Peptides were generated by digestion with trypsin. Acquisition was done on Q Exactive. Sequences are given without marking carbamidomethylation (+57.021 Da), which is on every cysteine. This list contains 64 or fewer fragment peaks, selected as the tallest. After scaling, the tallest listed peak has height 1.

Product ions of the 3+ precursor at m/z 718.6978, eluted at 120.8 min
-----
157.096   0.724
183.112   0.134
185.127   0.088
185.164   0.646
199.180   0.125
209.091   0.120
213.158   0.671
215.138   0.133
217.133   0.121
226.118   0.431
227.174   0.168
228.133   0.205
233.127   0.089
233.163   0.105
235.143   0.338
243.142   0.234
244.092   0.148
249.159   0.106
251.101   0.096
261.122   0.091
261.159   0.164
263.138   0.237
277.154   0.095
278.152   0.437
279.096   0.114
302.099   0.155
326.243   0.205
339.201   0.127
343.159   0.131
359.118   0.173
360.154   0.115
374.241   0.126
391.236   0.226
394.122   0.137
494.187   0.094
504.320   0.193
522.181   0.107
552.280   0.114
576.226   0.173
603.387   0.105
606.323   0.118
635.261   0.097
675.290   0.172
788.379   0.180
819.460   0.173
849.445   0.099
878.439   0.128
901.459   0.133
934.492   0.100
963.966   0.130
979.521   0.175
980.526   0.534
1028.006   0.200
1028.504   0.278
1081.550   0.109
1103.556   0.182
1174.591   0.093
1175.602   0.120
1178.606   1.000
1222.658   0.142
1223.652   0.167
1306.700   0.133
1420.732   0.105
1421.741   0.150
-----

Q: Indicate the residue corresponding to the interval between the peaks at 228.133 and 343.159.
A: The peaks are 115.026 apart, matching aspartate (D) with residue mass 115.027.

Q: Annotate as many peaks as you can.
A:
- y2, 278.152
- y3, 391.236
- y4, 504.320
- y5, 603.387
- y7, 819.460
- y8, 934.492
- y9, 1081.550
- y10, 1178.606
- y11, 1306.700
- y12, 1420.732
- y16(2+), 963.966
- y18(2+), 1028.006
- b2, 157.096
- b3, 228.133
- b4, 343.159
- y2-NH3, 261.122
- int(GAD), 244.092
- int(ADD), 302.099
- int(VLL), 326.243
- int(GADD), 359.118
- int(PFD), 360.154
- int(DDY), 394.122
- int(PFDSE), 576.226
- int(PFDSEV), 675.290
- y18(2+)+i, 1028.504
- y12+i, 1421.741

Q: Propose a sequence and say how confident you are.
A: VGADDYLNKPFDSEVLLMK (near certain)

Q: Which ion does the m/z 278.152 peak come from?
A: The peak at m/z 278.152 belongs to y2, i.e. the last 2 residues (MK), charge 1+.

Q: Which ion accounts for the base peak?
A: Ion y10 is the peak at m/z 1178.606: the last 10 residues (PFDSEVLLMK), charge 1+.